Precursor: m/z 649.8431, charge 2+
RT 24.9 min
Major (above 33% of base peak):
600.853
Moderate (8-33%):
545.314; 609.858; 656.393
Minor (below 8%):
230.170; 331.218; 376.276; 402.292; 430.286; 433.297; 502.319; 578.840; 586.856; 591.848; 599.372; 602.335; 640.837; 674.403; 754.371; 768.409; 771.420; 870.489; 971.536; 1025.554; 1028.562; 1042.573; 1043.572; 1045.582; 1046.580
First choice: (tmt)-TVDGPS(ph)GK(tmt)
Certainty: high
Close rivals: n/a
Chemical formula: C47[13C]8H94N11[15N]2O20P
Monoisotopic mass: 1297.6685 Da
Backbone bonds with an ion: 6 of 7
Measured neutral mass: 1297.672 Da
Order taken from the database: P5-S6
Ion assignments: 230.170 -> tag ion | 331.218 -> b1 | 376.276 -> y1 | 402.292 -> a2 | 430.286 -> b2 | 433.297 -> y2 | 502.319 -> y3-H3PO4 | 545.314 -> b3 | 599.372 -> y4-H3PO4 | 600.853 -> p-H3PO4++ | 602.335 -> b4 | 640.837 -> p-H2O++ | 656.393 -> y5-H3PO4 | 754.371 -> y5 | 768.409 -> b6-H3PO4 | 771.420 -> y6-H3PO4 | 870.489 -> y7-H3PO4

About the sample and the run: The sample was obtained from Mus musculus. Recorded for this sample: strain: C57BL/6J; material: quadriceps muscle; extract: TiO2 phosphopeptide enrichment (acetyl-lysine flow-through); sex: male; mixed groups: young, aged, aged + Corylin, pooled reference. Cleavage enzyme: trypsin. Acquired on Orbitrap Fusion Lumos.